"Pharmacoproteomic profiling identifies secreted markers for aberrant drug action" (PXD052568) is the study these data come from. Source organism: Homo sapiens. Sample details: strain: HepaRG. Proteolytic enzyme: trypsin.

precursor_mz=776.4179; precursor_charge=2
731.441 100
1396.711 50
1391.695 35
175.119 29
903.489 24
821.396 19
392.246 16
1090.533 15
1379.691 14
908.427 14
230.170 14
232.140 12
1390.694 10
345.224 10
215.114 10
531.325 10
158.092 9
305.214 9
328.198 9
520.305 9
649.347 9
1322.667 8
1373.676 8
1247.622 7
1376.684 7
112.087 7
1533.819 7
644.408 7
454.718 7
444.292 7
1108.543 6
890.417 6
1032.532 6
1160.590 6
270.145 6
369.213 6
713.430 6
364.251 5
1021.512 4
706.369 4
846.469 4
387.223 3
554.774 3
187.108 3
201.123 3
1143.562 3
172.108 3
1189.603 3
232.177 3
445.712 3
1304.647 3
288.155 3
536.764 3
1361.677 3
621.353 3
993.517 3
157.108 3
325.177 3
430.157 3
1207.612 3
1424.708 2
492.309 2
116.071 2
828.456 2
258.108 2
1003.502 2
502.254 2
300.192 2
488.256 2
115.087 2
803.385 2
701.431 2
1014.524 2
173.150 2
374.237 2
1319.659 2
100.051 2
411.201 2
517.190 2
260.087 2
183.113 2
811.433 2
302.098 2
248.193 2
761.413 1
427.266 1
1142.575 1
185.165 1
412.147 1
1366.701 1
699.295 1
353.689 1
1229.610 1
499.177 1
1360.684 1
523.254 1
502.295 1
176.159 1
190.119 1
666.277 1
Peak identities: {"112.087": "Imm-R-NH3", "157.108": "y1-H2O", "158.092": "y1-NH3", "175.119": "y1", "183.113": "int SI-H2O", "187.108": "int SV", "201.123": "int SI", "215.114": "y2-NH3", "232.140": "y2", "258.108": "int QE", "260.087": "int GDS", "270.145": "int SIS-H2O", "288.155": "int SIS", "300.192": "int ISV", "302.098": "int EGD", "305.214": "cleaved tag", "328.198": "y3-NH3", "345.224": "y3", "364.251": "a1", "387.223": "int SISV", "392.246": "b1", "427.266": "y4-NH3", "430.157": "int QEGD", "444.292": "y4", "492.309": "a2", "502.295": "b2-H2O", "520.305": "b2", "531.325": "y5", "621.353": "a3", "644.408": "y6", "649.347": "b3", "706.369": "b4", "713.430": "y7-H2O", "731.441": "y7", "803.385": "b5-H2O", "821.396": "b5", "828.456": "y8-H2O", "846.469": "y8", "890.417": "b6-H2O", "903.489": "y9", "908.427": "b6", "993.517": "a7", "1003.502": "b7-H2O", "1014.524": "y10-H2O", "1021.512": "b7", "1032.532": "y10", "1090.533": "b8-H2O", "1108.543": "b8", "1142.575": "y11-H2O", "1143.562": "y11-NH3", "1160.590": "y11", "1189.603": "b9-H2O", "1207.612": "b9", "1360.684": "b11-NH3"}
Peptide: (+304.21)-SQEGDSISVIGR - very high
Molecular formula: C58[13C]7H111N17[15N]2O24
Explained intensity: 64%
Backbone bonds with an ion: 11 of 11
Protein: Carboxypeptidase D (CPD, O75976)
Position in protein: 614-625
Taxon: Homo sapiens